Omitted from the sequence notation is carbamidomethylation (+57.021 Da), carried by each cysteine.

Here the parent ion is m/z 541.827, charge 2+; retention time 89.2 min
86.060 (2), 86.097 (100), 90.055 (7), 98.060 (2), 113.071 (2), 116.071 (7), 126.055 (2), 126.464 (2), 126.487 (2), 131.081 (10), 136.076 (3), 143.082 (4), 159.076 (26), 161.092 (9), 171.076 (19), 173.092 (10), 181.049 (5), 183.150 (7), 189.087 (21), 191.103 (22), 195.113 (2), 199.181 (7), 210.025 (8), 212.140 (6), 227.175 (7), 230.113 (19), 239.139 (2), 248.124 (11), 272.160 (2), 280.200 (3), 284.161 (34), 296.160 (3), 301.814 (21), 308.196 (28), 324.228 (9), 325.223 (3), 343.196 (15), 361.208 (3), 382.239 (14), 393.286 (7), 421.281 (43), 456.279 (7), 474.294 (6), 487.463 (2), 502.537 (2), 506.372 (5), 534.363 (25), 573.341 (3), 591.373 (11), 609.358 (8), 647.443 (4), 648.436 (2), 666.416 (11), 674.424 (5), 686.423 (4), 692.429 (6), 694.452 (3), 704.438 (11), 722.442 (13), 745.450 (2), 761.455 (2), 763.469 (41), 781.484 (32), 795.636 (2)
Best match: STLPPLLLGTA
Estimated probability: 99%
Modified residues: none
Monoisotopic mass: 1081.6383 Da
Intensity explained: 79%
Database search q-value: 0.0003
Protein match: NADP-dependent oxidoreductase domain-containing protein (SMACR_03307, A0A8S9A1J7)
Protein's organism: Sordaria macrospora
Cleavage: one end was not made by the enzyme
Peak annotations:
90.055 → y1 +A
191.103 → y2 +T
248.124 → y3 +G
361.208 → y4 +L
474.294 → y5 +L
781.484 → y8 +PPL
189.087 → b2 +ST
609.358 → b6
722.442 → b7 +L
173.092 → y2-H2O
230.113 → y3-H2O
343.196 → y4-H2O
456.279 → y5-H2O
666.416 → y7-H2O
763.469 → y8-H2O
171.076 → b2-H2O
284.161 → b3-H2O
704.438 → b7-H2O
161.092 → a2
694.452 → a7
131.081 → int GT-CO
159.076 → int GT
195.113 → int PP
199.181 → int LL-CO
227.175 → int LL
272.160 → int LGT
308.196 → int LPP
324.228 → int PLL
421.281 → int LPPL
534.363 → int PPLLL
86.097 → imm L/I

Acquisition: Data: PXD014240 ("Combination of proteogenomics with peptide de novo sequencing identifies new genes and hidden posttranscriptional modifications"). The sample originates from Sordaria macrospora. Sample details: strain: R19027 (wild type); genotype: wild type; genome: PRJNA391581; material: mycelium; time: 7 days; medium: BMM liquid medium; method: trypsin digestion, pH 8. The digesting enzyme was trypsin.